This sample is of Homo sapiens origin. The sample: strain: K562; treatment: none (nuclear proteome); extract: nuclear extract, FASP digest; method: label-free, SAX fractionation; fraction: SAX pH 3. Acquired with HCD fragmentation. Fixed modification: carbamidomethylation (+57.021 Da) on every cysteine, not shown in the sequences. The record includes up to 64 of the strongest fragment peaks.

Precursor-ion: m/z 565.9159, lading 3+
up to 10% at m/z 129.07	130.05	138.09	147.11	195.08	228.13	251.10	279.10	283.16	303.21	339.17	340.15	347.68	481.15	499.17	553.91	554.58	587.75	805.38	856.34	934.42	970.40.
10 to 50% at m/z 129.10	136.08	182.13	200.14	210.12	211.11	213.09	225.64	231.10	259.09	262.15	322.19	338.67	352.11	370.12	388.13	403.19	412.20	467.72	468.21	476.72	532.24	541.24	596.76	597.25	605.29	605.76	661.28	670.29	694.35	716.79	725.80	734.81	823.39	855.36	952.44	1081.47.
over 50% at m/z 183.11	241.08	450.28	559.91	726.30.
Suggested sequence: QVEEEEEEEDFRK
Estimated confidence: very high
Mods: none
Monoisotopic mass: 1694.7271 Da
Explained intensity: 74%
Backbone bonds with an ion: 11 of 12
Protein's organism: Homo sapiens
Neutral mass: 1694.726 Da
Assignments:
y1	147.11
y2	303.21
y3	450.28
y3^2+	225.64
y4^2+	283.16
y5	694.35
y5^2+	347.68
y6	823.39
y6^2+	412.20
y7	952.44
y7^2+	476.72
y8	1081.47
y8^2+	541.24
y9^2+	605.76
y10^2+	670.29
y11^2+	734.81
b2	228.13
y1-H2O	129.10
y5-H2O^2+	338.67
y6-H2O	805.38
y6-H2O^2+	403.19
y7-H2O	934.42
y7-H2O^2+	467.72
y8-H2O^2+	532.24
y9-H2O^2+	596.76
y10-H2O^2+	661.28
y11-H2O^2+	725.80
b2-H2O	210.12
b2-NH3	211.11
b3-H2O	339.17
b3-NH3	340.15
b4-H2O	468.21
b5-H2O	597.25
b6-H2O	726.30
a2	200.14
prec-H2O^3+	559.91
EE-CO internal	231.10
EE-H2O internal	241.08
EE internal	259.09
EEE-H2O internal	370.12
EEE internal	388.13